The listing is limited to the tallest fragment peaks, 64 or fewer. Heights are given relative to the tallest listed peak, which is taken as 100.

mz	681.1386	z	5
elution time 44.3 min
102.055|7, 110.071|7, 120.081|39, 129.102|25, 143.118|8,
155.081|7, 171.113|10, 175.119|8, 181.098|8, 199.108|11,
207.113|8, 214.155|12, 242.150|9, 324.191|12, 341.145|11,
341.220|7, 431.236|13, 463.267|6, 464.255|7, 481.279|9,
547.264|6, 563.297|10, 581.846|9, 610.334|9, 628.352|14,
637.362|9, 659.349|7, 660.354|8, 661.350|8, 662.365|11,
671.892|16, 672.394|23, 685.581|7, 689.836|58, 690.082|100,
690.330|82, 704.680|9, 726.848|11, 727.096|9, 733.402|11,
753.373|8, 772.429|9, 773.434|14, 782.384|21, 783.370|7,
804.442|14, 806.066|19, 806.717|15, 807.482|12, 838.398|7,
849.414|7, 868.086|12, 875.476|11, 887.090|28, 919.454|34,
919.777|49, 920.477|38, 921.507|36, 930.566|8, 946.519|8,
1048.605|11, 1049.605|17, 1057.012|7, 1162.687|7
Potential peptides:
#1 QLVASFPGGEASFMETMREKMQAAAAVMKER - very strong
Modifications: none | Theoretical neutral mass: 3400.6400 Da | Precursor error: +4.9 ppm | Taxon: Akkermansia muciniphila | Precursor neutral mass: 3400.657 Da
Explained peaks: 120.081 (imm(F)) | 919.454 (y25 3+) | 887.090 (y24 3+) | 782.384 (y20 3+) | 806.066 (y21 3+) | 804.442 (y7) | 628.352 (b6-H2O) | 214.155 (a2) | 868.086 (y23 3+) | 324.191 (b3-NH3) | 341.145 (internal PGGE) | 875.476 (y8) | 662.365 (y5) | 733.402 (y6) | 563.297 (y4) | 242.150 (b2) | 481.279 (b5-H2O) | 946.519 (y9) | 175.119 (y1) | 753.373 (y19 3+) | 102.055 (imm(E)) | 341.220 (b3)

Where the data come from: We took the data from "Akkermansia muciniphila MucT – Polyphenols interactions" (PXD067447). Sample from Akkermansia muciniphila ATCC BAA-835. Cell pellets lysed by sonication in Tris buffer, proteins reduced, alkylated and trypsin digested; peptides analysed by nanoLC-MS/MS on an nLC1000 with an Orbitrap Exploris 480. Sample conditions: strain: MucT (ATCC BAA-835); material: cells; medium: basal medium; treatment: vehicle control; time: 21 h. Peptides were produced with trypsin as the protease. Measured on Orbitrap Exploris 480 (HCD).